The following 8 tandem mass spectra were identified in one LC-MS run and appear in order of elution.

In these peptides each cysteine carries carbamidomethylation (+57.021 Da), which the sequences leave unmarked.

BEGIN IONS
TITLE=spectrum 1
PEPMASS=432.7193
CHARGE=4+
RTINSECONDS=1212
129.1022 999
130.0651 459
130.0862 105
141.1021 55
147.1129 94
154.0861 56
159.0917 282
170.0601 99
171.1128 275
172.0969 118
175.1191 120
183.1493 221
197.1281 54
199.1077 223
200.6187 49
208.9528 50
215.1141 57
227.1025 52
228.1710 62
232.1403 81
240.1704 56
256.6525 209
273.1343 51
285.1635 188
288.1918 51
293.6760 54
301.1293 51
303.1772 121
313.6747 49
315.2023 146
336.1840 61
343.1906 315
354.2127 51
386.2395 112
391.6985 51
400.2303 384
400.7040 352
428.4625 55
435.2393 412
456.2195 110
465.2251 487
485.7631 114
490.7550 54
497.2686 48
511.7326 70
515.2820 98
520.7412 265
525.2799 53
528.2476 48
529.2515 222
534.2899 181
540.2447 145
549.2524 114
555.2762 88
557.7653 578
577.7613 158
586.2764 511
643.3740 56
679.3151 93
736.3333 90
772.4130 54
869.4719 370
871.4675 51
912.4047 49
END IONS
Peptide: KKNWGGQEDREPAGR (firm, 99%)
Protein match: Pre-B-cell leukemia transcription factor-interacting protein 1 (PBXIP1, Q96AQ6); Precursor neutral mass: 1726.848 Da
Annotation: b2++ at 129.1022 | Imm-W at 159.0917 | y1+ at 175.1191 | int EP-CO at 199.1077 | y4++ at 200.6187 | y2-NH3+ at 215.1141 | int EP at 227.1025 | y2+ at 232.1403 | b2-NH3+ at 240.1704 | int NW-CO at 273.1343 | int NW at 301.1293 | y3+ at 303.1772 | b6++ at 336.1840 | y6++ at 343.1906 | b3-NH3+ at 354.2127 | b7-NH3++ at 391.6985 | y4+ at 400.2303 | y7++ at 400.7040 | prec-NH3++++ at 428.4625 | b8-NH3++ at 456.2195 | y8++ at 465.2251 | y9-NH3++ at 520.7412 | y9++ at 529.2515 | y10-NH3++ at 549.2524 | y10++ at 557.7653 | y11-NH3++ at 577.7613 | y11++ at 586.2764 | y12++ at 679.3151 | y13++ at 736.3333

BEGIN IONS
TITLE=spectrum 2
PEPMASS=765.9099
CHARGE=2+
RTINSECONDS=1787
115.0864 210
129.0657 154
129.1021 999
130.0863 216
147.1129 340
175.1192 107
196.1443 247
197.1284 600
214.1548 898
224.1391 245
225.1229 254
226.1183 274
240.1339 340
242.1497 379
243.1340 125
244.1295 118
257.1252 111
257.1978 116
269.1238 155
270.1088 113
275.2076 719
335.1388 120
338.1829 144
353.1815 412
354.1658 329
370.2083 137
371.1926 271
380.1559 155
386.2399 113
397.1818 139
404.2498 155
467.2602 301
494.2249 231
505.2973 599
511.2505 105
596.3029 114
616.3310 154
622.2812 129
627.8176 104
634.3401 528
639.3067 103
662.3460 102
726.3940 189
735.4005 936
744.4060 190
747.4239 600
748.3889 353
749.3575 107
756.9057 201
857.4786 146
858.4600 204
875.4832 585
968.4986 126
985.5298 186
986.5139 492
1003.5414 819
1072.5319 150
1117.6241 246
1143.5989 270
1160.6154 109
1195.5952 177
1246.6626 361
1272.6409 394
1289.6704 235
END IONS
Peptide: QLER[Deamidated]QQLETEKK (firm, 99%)
Protein match: Ezrin (EZR, P15311); Precursor neutral mass: 1529.805 Da
Annotation: y1-H2O+ at 129.1021 | y1-NH3+ at 130.0863 | y1+ at 147.1129 | a2+ at 214.1548 | b2-H2O+ at 224.1391 | b2-NH3+ at 225.1229 | b2+ at 242.1497 | int LE at 243.1340 | int QQ at 257.1252 | y2-H2O+ at 257.1978 | y2+ at 275.2076 | b3-H2O+ at 353.1815 | b3-NH3+ at 354.1658 | int QQL at 370.2083 | b3+ at 371.1926 | y3-H2O+ at 386.2399 | y3+ at 404.2498 | y4+ at 505.2973 | b4-NH3+ at 511.2505 | y5-H2O+ at 616.3310 | y5+ at 634.3401 | b5-NH3+ at 639.3067 | y6+ at 747.4239 | prec-H2O++ at 756.9057 | y7-H2O+ at 857.4786 | y7-NH3+ at 858.4600 | y7+ at 875.4832 | y8-H2O+ at 985.5298 | y8-NH3+ at 986.5139 | y8+ at 1003.5414 | y9-NH3+ at 1143.5989 | y10-NH3+ at 1272.6409 | y10+ at 1289.6704

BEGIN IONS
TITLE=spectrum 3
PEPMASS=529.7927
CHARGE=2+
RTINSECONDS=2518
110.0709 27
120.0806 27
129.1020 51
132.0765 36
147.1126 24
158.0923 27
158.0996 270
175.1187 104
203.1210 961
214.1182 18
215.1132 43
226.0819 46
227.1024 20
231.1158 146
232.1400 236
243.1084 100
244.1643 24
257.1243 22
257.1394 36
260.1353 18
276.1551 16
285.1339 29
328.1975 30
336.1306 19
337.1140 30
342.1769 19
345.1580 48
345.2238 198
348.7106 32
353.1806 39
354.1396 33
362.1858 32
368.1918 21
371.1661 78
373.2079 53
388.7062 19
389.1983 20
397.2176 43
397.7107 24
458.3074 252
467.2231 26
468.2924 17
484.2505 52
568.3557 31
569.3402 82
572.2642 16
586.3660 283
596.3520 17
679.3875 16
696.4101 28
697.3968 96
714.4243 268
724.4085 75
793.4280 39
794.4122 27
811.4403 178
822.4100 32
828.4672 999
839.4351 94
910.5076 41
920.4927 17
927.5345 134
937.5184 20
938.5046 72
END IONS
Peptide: MVNQQLLGR (firm, 99%)
Protein match: P2X purinoceptor 7 (P2RX7, Q99572); Precursor neutral mass: 1057.571 Da
Annotation: y1-NH3+ at 158.0923 | y1+ at 175.1187 | a2+ at 203.1210 | int VN at 214.1182 | y2-NH3+ at 215.1132 | b2+ at 231.1158 | y2+ at 232.1400 | int NQ at 243.1084 | int QQ at 257.1243 | y3-NH3+ at 328.1975 | int VNQ at 342.1769 | b3+ at 345.1580 | y3+ at 345.2238 | int NQQ at 371.1661 | y4+ at 458.3074 | int NQQL at 484.2505 | y5-NH3+ at 569.3402 | y5+ at 586.3660 | y6-NH3+ at 697.3968 | y6+ at 714.4243 | y7-NH3+ at 811.4403 | y7+ at 828.4672 | y8-NH3+ at 910.5076 | y8+ at 927.5345

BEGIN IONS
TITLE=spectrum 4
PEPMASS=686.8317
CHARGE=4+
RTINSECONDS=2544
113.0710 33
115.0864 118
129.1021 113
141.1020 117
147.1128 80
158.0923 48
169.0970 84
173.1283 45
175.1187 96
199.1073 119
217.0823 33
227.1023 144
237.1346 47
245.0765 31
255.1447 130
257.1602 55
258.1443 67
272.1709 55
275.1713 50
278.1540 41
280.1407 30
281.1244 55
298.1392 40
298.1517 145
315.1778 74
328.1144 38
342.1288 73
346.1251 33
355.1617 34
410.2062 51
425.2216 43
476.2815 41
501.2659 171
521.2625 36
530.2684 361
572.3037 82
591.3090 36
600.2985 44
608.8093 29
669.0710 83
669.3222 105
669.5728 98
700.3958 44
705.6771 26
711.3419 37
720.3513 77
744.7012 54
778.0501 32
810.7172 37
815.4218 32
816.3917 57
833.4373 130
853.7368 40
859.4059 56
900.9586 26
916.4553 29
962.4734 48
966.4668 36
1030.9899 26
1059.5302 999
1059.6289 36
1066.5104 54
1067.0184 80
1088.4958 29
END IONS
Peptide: APEDTVAEMKDRDLEQTDKAPEQK (firm, 99%)
Protein match: Microtubule-associated protein 1A (MAP1A, P78559); Precursor neutral mass: 2743.298 Da
Annotation: y1-H2O+ at 129.1021 | a2+ at 141.1020 | y1+ at 147.1128 | b2+ at 169.0970 | y2-H2O+ at 257.1602 | y2-NH3+ at 258.1443 | y2+ at 275.1713 | b3+ at 298.1392 | int EDT-H2O at 328.1144 | int PED at 342.1288 | int EDT at 346.1251 | int PEQ at 355.1617 | y4+ at 501.2659 | y5+ at 572.3037 | y23++++ at 669.0710 | y23++++ isotope at 669.3222 | y23++++ 2nd isotope at 669.5728 | y6+ at 700.3958 | y18+++ at 711.3419 | y20+++ at 778.0501 | y7+ at 815.4218 | y21+++ at 816.3917 | y22+++ at 859.4059 | y15++ at 900.9586 | y8+ at 916.4553 | y16++ at 966.4668 | y17++ at 1030.9899 | y18++ at 1066.5104 | y18++ isotope at 1067.0184

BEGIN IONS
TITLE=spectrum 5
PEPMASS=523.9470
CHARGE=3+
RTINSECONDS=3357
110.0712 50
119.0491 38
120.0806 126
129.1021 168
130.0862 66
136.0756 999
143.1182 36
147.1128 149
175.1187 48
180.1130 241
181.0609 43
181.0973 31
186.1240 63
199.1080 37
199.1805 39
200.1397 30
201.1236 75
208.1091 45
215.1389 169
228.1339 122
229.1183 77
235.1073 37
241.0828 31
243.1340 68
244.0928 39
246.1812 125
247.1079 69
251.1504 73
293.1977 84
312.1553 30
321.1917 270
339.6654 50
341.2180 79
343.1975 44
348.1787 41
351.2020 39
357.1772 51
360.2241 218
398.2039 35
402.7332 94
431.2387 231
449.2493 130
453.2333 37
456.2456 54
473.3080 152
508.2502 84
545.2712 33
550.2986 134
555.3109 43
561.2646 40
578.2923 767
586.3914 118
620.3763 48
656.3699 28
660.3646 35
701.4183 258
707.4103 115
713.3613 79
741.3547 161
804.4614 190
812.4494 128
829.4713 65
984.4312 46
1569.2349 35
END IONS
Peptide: [Acetyl]-HLREYQDLLNVK (good, 90%)
Precursor neutral mass: 1568.819 Da
Annotation: Imm-H at 110.0712 | y1-H2O+ at 129.1021 | y1-NH3+ at 130.0862 | Imm-Y at 136.0756 | y1+ at 147.1128 | y2+ at 246.1812 | int LLN at 341.2180 | y3-NH3+ at 343.1975 | int QDL at 357.1772 | y3+ at 360.2241 | int DLLN at 456.2456 | y4+ at 473.3080 | y5+ at 586.3914 | y6+ at 701.4183 | y7-NH3+ at 812.4494 | y7+ at 829.4713

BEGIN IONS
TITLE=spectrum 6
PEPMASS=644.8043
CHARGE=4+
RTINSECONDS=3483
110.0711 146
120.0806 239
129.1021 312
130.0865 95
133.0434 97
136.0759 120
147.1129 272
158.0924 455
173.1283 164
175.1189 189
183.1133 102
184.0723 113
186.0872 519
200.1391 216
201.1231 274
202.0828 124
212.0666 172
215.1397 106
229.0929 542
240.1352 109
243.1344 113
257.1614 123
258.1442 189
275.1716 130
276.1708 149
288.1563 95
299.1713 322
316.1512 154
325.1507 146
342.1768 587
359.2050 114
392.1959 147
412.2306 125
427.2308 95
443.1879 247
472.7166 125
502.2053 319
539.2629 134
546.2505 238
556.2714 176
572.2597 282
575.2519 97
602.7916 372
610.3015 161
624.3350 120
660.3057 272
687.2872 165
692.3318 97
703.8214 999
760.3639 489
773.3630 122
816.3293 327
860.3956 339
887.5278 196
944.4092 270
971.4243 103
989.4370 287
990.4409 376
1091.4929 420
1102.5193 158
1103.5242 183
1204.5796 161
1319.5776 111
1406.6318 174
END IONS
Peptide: NNLCPSGSNIISN[Deamidated]LFKEDCHQK (firm, 99%)
Protein match: CD81 antigen (CD81, P60033); Precursor neutral mass: 2575.188 Da
Annotation: Imm-H at 110.0711 | Imm-F at 120.0806 | y1-H2O+ at 129.1021 | y1-NH3+ at 130.0865 | Imm-C(cam) at 133.0434 | y1+ at 147.1129 | int IS-CO at 173.1283 | int IS-H2O at 183.1133 | int SN-H2O at 184.0723 | int IS at 201.1231 | int SN at 202.0828 | b2-NH3+ at 212.0666 | b2+ at 229.0929 | y2-H2O+ at 257.1614 | y2-NH3+ at 258.1442 | y2+ at 275.1716 | int FK at 276.1708 | int ISN[Deamidated] at 316.1512 | b3-NH3+ at 325.1507 | b3+ at 342.1768 | y3+ at 412.2306 | int PSGSN at 443.1879 | y7++ at 472.7166 | b4+ at 502.2053 | y8++ at 546.2505 | int PSGSNI at 556.2714 | y4+ at 572.2597 | y9++ at 602.7916 | y10++ at 660.3057 | y5+ at 687.2872 | y18+++ at 692.3318 | y11++ at 703.8214 | y12++ at 760.3639 | y6+ at 816.3293 | y8+ at 1091.4929 | y9+ at 1204.5796 | y11+ at 1406.6318

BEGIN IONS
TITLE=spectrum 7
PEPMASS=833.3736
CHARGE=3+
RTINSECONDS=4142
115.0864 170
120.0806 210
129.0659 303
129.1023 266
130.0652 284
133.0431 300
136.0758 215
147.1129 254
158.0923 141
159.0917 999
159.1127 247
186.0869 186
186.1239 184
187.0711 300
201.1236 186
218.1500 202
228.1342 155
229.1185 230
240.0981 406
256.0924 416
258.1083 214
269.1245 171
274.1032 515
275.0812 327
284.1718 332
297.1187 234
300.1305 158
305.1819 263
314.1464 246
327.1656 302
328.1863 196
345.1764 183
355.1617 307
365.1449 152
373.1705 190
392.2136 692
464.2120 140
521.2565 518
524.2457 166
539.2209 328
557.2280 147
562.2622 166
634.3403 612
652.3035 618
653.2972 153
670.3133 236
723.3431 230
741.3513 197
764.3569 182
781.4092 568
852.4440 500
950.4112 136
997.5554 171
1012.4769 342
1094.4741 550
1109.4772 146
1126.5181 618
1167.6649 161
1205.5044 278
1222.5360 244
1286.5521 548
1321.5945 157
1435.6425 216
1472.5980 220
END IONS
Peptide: EQGQNLAR[Deamidated]QWCNCAFLESSAK (good, 85%); alternatively other (speculative, 15%)
Protein match: Ras-related protein Rap-1A (RAP1A, P62834); Precursor neutral mass: 2497.099 Da
Annotation: Imm-F at 120.0806 | y1-H2O+ at 129.1023 | Imm-C(cam) at 133.0431 | y1+ at 147.1129 | int QG-CO at 158.0923 | Imm-W at 159.0917 | int QG at 186.0869 | y2-NH3+ at 201.1236 | y2+ at 218.1500 | int NL at 228.1342 | b2-H2O+ at 240.0981 | b2+ at 258.1083 | int CN at 275.0812 | b3-H2O+ at 297.1187 | int GQN at 300.1305 | y3+ at 305.1819 | int QGQ at 314.1464 | y4+ at 392.2136 | y5+ at 521.2565 | b5-H2O+ at 539.2209 | b5+ at 557.2280 | y6+ at 634.3403 | b6-H2O+ at 652.3035 | b6+ at 670.3133 | b7-H2O+ at 723.3431 | b7+ at 741.3513 | y7+ at 781.4092 | y8+ at 852.4440 | y9+ at 1012.4769 | y10+ at 1126.5181 | y11+ at 1286.5521

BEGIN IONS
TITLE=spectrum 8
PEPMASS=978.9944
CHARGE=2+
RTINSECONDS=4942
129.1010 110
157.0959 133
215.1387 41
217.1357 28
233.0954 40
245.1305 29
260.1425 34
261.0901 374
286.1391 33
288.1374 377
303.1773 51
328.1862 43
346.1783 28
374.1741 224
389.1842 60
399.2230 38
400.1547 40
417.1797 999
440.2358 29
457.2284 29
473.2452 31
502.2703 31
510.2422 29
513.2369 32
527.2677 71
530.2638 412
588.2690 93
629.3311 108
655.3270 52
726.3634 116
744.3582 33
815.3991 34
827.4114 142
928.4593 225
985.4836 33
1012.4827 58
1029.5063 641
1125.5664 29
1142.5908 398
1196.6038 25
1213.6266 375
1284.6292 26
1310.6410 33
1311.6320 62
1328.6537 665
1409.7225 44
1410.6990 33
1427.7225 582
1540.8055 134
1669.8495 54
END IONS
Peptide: [Carbamyl]-IMEIVDAITTTAQSHQR (firm, 99%)
Protein match: ATP-dependent 6-phosphofructokinase, muscle type (PFKM, P08237); Precursor neutral mass: 1955.974 Da
Annotation: a1+ at 129.1010 | b1+ at 157.0959 | int IT at 215.1387 | int ME-CO at 233.0954 | a2+ at 260.1425 | int ME at 261.0901 | int VDA at 286.1391 | b2+ at 288.1374 | y2+ at 303.1773 | int IVD at 328.1862 | int MEI at 374.1741 | a3+ at 389.1842 | int IVDA at 399.2230 | b3+ at 417.1797 | y3+ at 440.2358 | int EIVD at 457.2284 | int MEIV at 473.2452 | a4+ at 502.2703 | y4-NH3+ at 510.2422 | y4+ at 527.2677 | b4+ at 530.2638 | b5+ at 629.3311 | y5+ at 655.3270 | y6+ at 726.3634 | b6+ at 744.3582 | b7+ at 815.3991 | y7+ at 827.4114 | y8+ at 928.4593 | y9-NH3+ at 1012.4827 | y9+ at 1029.5063 | y10-NH3+ at 1125.5664 | y10+ at 1142.5908 | y11-NH3+ at 1196.6038 | y11+ at 1213.6266 | y12-H2O+ at 1310.6410 | y12-NH3+ at 1311.6320 | y12+ at 1328.6537 | y13-H2O+ at 1409.7225 | y13-NH3+ at 1410.6990 | y13+ at 1427.7225 | y14+ at 1540.8055 | y15+ at 1669.8495

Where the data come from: The specimen is from Homo sapiens. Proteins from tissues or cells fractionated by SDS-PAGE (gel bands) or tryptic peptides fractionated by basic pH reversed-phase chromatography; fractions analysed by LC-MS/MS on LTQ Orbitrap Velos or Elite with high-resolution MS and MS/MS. Conditions of this sample: clinical group: histologically normal; time: adult; material: spinal cord; extract: basic reversed-phase peptide fractionation; method: basic reversed-phase fractionation, LTQ Orbitrap Elite; fraction: 14. Digestion: trypsin. Precursor fragmentation: HCD.